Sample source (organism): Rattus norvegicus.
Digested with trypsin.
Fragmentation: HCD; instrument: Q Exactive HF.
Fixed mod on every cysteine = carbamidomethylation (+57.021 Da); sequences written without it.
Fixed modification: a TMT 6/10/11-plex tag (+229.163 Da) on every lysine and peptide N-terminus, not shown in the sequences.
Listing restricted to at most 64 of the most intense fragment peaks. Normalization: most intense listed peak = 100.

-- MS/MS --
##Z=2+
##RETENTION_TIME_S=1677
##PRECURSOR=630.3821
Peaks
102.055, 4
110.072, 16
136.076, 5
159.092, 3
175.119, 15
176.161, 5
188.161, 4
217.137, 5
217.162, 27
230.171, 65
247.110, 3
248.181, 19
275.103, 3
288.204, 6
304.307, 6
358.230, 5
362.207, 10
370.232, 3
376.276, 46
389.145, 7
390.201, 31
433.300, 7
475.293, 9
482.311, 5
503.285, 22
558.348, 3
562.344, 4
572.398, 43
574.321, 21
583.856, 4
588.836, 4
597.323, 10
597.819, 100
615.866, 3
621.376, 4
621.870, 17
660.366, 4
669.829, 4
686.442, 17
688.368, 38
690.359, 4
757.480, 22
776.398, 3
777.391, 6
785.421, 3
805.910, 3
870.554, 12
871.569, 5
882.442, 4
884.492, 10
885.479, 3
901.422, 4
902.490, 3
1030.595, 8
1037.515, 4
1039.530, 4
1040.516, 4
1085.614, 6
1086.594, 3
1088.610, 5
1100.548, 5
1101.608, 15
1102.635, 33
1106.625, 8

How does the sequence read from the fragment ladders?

The precursor, m/z 630.3821 with charge state 2+, has neutral mass 1258.750 Da.

Stepping through the y ions from the C-terminus, beginning from water plus a proton (19.018):
y1 376.276: +357.258 = K(+229.16)
y3 572.398: +196.122 = maybe P + V; order not shown
y4 686.442: +114.044 = N
y5 757.480: +71.038 = A
y6 870.554: +113.074 = L/I
From: last y ion; to: whole peptide (MH+); difference: 389.20 = C(+57.02) with the terminal +229.16

We read the b series from the N-terminus, starting from a proton (1.007):
b1 390.201: +389.194 = C(+57.02) with the terminal +229.16
b2 503.285: +113.084 = L/I
b3 574.321: +71.036 = A
b4 688.368: +114.047 = N
b5 785.421: +97.053 = P
b6 884.492: +99.071 = V
Mass difference, last b ion to MH+ minus H2O: 357.25 = K(+229.16)

Calculated mass 1258.747 Da; matched peptide CIANPVK. The steps do not tell L from I, so the letters chosen there are not shown by the ladders.

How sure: 99%
Peak annotations:
230.171: whole tag
362.207: a1
376.276: y1
390.201: b1
475.293: a2
503.285: b2
572.398: y3
574.321: b3
621.376: p-H2O++
621.870: p-NH3++
660.366: a4
686.442: y4
688.368: b4
757.480: y5
785.421: b5
870.554: y6
884.492: b6